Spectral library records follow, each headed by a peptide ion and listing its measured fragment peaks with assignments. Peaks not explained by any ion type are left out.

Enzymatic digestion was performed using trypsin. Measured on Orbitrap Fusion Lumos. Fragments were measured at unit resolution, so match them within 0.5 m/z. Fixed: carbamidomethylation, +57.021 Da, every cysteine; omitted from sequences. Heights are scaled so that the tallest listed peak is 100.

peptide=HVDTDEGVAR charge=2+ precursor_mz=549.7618
(209.20,17) = a2+
(237.16,16) = b2+
(352.23,3) = b3+
(402.34,4) = y4+
(453.34,2) = b4+
(531.38,14) = y5+
(532.34,2) = y5+ 13C
(540.76,10) = precursor-H2O++
(568.28,5) = b5+
(646.49,7) = y6+
(747.37,13) = y7+
(844.40,2) = y8-H2O+
(853.47,2) = b8+
(862.41,100) = y8+
(924.44,2) = b9+
(961.52,44) = y9+
Probability correct: 0.99

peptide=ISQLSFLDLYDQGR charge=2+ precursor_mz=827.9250
(311.22,9) = b3-H2O+
(329.26,9) = b3+
(343.20,2) = y3-NH3+
(360.24,11) = y3+
(414.28,3) = a4+
(442.32,5) = b4+
(475.28,6) = y4+
(529.41,2) = b5+
(638.36,15) = y5+
(658.42,4) = b6-H2O+
(676.54,2) = b6+
(719.16,8) = y12-H2O++
(751.42,27) = y6+
(866.46,38) = y7+
(904.56,1) = b8+
(979.51,38) = y8+
(1126.58,49) = y9+
(1195.71,4) = y10-H2O+
(1213.63,100) = y10+
(1308.78,2) = y11-H2O+
(1326.72,40) = y11+
(1437.74,3) = y12-NH3+
(1454.83,5) = y12+
(1541.80,6) = y13+
Probability correct: 0.99

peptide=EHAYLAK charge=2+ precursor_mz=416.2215
(200.18,8) = y2-H2O+
(218.09,42) = y2+
(249.10,55) = b2-H2O+
(267.13,35) = b2+
(331.20,18) = y3+
(338.19,35) = b3+
(351.78,70) = y6++
(407.42,80) = precursor-H2O++
(483.25,83) = b4-H2O+
(494.27,38) = y4+
(501.29,24) = b4+
(565.35,100) = y5+
(596.22,22) = b5-H2O+
(614.31,30) = b5+
(684.42,24) = y6-H2O+
Probability correct: 0.99

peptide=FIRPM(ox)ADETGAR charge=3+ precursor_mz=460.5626
(175.12,7) = y1+
(233.15,25) = a2+
(303.20,14) = y3+
(331.41,9) = b5++
(387.25,5) = y4-NH3+
(404.28,48) = y4+
(417.36,15) = b3+
(424.47,7) = b7++
(433.95,5) = y8++
(482.53,10) = y9++
(515.31,12) = y5-H2O+
(533.34,42) = y5+
(551.45,23) = y10-H2O++
(560.43,100) = y10++
(608.03,24) = y11-H2O++
(617.00,80) = y11++
(648.32,24) = y6+
(661.40,11) = b5+
(719.40,26) = y7+
(732.49,7) = b6+
(847.47,14) = b7+
(963.51,6) = y9+
(976.58,6) = b8+
Probability correct: 0.99